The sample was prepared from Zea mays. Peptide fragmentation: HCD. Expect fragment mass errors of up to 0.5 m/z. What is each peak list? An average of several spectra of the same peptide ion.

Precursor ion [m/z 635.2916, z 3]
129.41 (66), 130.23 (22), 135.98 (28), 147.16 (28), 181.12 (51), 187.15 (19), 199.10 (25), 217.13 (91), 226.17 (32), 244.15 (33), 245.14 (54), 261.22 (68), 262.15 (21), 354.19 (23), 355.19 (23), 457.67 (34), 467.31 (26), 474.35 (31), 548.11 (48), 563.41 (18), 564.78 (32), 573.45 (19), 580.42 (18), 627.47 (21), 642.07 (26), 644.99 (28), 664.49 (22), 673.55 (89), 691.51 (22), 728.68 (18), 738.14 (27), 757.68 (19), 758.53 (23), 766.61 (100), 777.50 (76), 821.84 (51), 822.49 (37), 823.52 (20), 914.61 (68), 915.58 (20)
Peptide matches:
- DEQGEGC(+57.02)TIHGFVNVNK - 0.99
PTMs: carbamidomethylation on C7
Molecular formula: C79H122N24O29S
Matched intensity: 59%
Residues whose order the peaks leave open: D1-E2, C7-I9, G11-F12, N14-V15
What each peak is:
  147.16 y(1)
  261.22 y(2)
  474.35 y(4)
  573.45 y(5)
  777.50 y(7)
  914.61 y(8)
  457.67 y(8)++
  644.99 y(11)++
  673.55 y(12)++
  738.14 y(13)++
  766.61 y(14)++
  245.14 b(2)
  187.15 b(3)++
  822.49 b(15)++
  244.15 y(2)-NH3
  664.49 y(12)-H2O++
  355.19 b(3)-H2O
  217.13 a(2)
  915.58 y(8) 13C